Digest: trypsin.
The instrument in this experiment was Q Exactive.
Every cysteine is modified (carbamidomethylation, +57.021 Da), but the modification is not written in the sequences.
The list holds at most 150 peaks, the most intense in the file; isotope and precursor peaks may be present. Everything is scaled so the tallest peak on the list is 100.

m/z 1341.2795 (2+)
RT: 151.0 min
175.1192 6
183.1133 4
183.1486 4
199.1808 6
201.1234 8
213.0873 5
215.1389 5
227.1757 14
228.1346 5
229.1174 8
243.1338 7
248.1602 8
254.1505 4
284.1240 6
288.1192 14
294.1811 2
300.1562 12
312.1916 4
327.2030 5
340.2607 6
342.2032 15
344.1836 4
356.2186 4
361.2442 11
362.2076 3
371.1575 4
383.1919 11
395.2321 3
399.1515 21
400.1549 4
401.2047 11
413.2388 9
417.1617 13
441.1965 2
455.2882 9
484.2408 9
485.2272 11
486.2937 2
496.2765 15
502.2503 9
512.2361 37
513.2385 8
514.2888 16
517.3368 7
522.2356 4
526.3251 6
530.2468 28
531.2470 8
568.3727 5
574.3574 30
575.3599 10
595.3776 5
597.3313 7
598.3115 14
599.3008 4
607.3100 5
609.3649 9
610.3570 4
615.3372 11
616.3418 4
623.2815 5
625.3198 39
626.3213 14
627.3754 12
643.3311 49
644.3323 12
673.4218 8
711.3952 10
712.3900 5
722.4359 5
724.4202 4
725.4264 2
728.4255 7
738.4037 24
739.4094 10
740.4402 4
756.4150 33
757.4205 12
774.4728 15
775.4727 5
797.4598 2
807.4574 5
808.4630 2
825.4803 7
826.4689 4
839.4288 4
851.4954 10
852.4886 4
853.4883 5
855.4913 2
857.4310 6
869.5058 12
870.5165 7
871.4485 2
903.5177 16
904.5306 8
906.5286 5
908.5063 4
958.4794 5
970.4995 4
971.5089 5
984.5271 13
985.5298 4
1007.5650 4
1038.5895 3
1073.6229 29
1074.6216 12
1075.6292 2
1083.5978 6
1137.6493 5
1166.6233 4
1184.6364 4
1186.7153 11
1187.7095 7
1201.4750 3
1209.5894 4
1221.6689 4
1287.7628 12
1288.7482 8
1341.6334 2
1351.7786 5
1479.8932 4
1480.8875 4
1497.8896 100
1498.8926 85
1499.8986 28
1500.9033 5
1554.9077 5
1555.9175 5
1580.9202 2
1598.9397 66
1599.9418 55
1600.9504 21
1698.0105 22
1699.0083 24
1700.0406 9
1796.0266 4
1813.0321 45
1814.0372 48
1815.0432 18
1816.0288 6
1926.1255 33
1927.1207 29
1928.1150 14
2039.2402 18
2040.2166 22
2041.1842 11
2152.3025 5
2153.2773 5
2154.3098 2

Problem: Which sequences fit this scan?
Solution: ETADLLLLDVTPLTLGIETVGGVLTK
Match confidence: secure, 99%
Alternative assignments: none found

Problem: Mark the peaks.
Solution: [(183.11, "internal VT-18"), (199.18, "internal LL-28"), (201.12, "internal VT"), (213.09, "b2-18"), (215.14, "internal LT"), (227.18, "internal LL"), (229.12, "internal DL"), (243.13, "internal IE"), (248.16, "y2"), (284.12, "b3-18"), (288.12, "internal TAD"), (294.18, "internal TPL-18"), (300.16, "internal ADL"), (312.19, "internal TPL"), (327.20, "internal GGVL"), (340.26, "internal LLL"), (342.20, "internal DLL"), (344.18, "internal IET"), (361.24, "y3"), (399.15, "b4-18"), (400.15, "b4-18 isotope"), (401.20, "internal TADL"), (413.24, "internal ADLL"), (417.16, "b4"), (455.29, "internal DLLL"), (502.25, "a5"), (512.24, "b5-18"), (513.24, "b5-18 isotope"), (517.34, "y5"), (530.25, "b5"), (531.25, "b5 isotope"), (574.36, "y6"), (575.36, "y6 isotope"), (615.34, "a6"), (616.34, "a6 isotope"), (625.32, "b6-18"), (626.32, "b6-18 isotope"), (643.33, "b6"), (644.33, "b6 isotope"), (673.42, "y7"), (728.43, "a7"), (738.40, "b7-18"), (739.41, "b7-18 isotope"), (740.44, "y15-18^2"), (756.42, "b7"), (757.42, "b7 isotope"), (774.47, "y8"), (775.47, "y8 isotope"), (851.50, "b8-18"), (869.51, "b8"), (870.52, "b8 isotope"), (903.52, "y9"), (984.53, "b9"), (985.53, "b9 isotope"), (1073.62, "y11"), (1074.62, "y11 isotope"), (1075.63, "y11 2nd isotope"), (1083.60, "b10"), (1166.62, "b11-18"), (1184.64, "b11"), (1186.72, "y12"), (1187.71, "y12 isotope"), (1287.76, "y13"), (1479.89, "y15-18"), (1480.89, "y15-18 isotope"), (1497.89, "y15"), (1498.89, "y15 isotope"), (1499.90, "y15 2nd isotope"), (1500.90, "y15 3rd isotope"), (1580.92, "y16-18"), (1598.94, "y16"), (1599.94, "y16 isotope"), (1600.95, "y16 2nd isotope"), (1698.01, "y17"), (1699.01, "y17 isotope"), (1796.03, "y18-17"), (1813.03, "y18"), (1814.04, "y18 isotope"), (1815.04, "y18 2nd isotope"), (1926.13, "y19"), (1927.12, "y19 isotope"), (1928.12, "y19 2nd isotope"), (2152.30, "y21")]

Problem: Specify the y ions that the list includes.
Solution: y2, y3, y5, y6, y7, y8, y9, y11, y12, y13, y15, y16, y17, y18, y19 and y21.

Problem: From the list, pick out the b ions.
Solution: b4, b5, b6, b7, b8, b9, b10 and b11.

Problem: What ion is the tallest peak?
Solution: m/z 1497.8896 is y15: the last 15 residues (PLTLGIETVGGVLTK), charge 1+.